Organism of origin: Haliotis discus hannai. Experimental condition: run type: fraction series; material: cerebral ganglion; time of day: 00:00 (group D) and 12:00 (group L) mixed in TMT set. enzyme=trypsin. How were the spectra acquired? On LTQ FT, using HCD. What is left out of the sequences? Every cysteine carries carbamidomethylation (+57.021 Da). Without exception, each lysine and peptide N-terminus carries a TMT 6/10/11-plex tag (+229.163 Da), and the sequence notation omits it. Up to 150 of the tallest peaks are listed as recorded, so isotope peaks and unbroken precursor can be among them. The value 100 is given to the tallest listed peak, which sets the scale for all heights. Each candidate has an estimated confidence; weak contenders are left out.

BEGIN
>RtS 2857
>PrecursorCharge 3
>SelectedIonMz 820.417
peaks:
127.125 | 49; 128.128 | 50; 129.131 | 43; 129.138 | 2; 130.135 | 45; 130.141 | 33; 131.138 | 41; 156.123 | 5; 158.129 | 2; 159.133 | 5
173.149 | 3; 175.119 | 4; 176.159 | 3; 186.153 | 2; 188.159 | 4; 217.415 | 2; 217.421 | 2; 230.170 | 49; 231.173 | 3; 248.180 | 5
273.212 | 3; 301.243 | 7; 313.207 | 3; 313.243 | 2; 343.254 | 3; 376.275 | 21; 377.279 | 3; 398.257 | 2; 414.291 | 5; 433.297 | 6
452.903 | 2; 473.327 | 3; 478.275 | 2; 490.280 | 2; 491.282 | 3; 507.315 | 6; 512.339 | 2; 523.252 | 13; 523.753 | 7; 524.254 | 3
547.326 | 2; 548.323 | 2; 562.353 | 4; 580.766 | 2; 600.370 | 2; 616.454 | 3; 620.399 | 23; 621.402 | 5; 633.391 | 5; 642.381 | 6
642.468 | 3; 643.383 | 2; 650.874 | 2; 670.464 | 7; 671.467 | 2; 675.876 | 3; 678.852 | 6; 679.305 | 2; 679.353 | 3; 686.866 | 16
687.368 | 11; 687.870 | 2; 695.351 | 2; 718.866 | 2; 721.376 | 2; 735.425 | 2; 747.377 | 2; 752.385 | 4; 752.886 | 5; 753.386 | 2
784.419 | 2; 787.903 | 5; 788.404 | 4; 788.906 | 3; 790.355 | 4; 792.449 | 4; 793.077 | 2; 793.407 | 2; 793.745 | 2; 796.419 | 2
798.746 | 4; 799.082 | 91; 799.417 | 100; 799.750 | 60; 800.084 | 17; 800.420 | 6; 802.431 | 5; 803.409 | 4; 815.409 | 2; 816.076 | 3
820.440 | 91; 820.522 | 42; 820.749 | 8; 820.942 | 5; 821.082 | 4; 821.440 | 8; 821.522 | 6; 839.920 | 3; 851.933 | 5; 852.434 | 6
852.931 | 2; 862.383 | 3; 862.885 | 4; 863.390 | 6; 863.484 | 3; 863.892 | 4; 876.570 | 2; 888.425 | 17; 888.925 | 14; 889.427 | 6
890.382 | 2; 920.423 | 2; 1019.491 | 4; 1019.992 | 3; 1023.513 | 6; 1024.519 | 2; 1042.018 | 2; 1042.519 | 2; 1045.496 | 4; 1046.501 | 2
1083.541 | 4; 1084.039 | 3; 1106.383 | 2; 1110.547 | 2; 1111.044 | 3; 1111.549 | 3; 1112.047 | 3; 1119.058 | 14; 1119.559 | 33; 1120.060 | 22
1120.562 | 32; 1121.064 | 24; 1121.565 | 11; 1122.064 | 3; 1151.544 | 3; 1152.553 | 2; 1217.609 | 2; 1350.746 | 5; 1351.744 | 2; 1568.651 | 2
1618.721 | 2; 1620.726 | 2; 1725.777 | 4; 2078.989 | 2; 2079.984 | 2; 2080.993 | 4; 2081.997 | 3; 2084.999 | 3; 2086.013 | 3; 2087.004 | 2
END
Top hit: M(+15.99)KPYYAADCAGDLMK, carrying a sodium ion in place of a proton (+21.982 Da) at an undetermined site [90%]
Protein match: Hemocyanin type 1 (A0A7R6RYX0)
Precursor neutral mass: 2458.229 Da
What each peak is: 799.417 [prec-CH4SO+++ M+1], 799.082 [prec-CH4SO+++], 799.750 [prec-CH4SO+++ M+2], 128.128 [reporter ion], 230.170 [intact tag], 127.125 [reporter ion], 130.135 [reporter ion], 129.131 [reporter ion], 131.138 [reporter ion], 130.141 [reporter ion], 620.399 [y3], 376.275 [y1], 800.084 [prec-CH4SO+++ M+3], 670.464 [b2-CH4SO], 1023.513 [y7], 507.315 [y2], 863.390 [y13++], 621.402 [y3 M+1], 863.892 [y13++ M+1], 792.449 [y5], 1725.777 [y13], 231.173 [intact tag M+1], 377.279 [y1 M+1], 863.484 [y6], 1042.018 [y14++], 129.138 [reporter ion], 671.467 [b2-CH4SO M+1], 718.866 [b8++], 1024.519 [y7 M+1], 1042.519 [y14++ M+1], 920.423 [b12++], 735.425 [y4], 580.766 [y8++]